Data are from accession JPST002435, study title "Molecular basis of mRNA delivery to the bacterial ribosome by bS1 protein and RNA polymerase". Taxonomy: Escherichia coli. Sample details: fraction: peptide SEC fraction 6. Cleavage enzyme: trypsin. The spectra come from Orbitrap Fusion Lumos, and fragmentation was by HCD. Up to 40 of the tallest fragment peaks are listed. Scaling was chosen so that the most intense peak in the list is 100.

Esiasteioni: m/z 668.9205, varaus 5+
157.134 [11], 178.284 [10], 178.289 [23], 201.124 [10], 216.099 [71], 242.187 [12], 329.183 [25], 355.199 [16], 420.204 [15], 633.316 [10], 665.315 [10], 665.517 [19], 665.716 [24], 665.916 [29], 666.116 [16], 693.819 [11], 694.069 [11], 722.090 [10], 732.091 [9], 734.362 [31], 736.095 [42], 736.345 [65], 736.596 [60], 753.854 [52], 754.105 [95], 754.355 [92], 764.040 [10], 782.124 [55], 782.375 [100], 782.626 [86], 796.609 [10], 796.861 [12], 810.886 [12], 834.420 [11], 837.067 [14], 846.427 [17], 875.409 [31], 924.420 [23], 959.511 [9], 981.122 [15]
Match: TNLAGLM[+15.9949]DGYFHHEASIEGGQHLNVNVMNR, fairly high
Elemental formula: C142H218N44O46S2 | Calculated monoisotopic mass: 3339.5513 Da | Backbone bonds with an ion: 12 of 29 | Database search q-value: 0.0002 | From protein: Formate acetyltransferase 1 (pflB, P09373) | Residues: 684-713 | Protein's organism: Escherichia coli | Order not fixed by the main ion series: T1-N2, G5-L6, G9-A15, S16-I17, E18-H22, N24-V25, N26-V27, M28-R30
Marked peaks: 420.20 y3 +MNR | 633.32 y5 +NV | 846.43 y7 +NV | 959.51 y8 +L | 734.36 y13++ | 834.42 y15++ +SI | 837.07 y22+++ | 875.41 y23+++ +D | 924.42 y24+++ +M[+15.9949] | 981.12 y26+++ +GL | 216.10 b2 +TN | 329.18 b3 +L | 665.32 precursor-H2O^5 | 665.52 precursor-NH3^5 | 665.72 precursor-NH3^5 13C | 665.92 precursor-NH3^5 13C2 | 666.12 precursor-NH3^5 13C3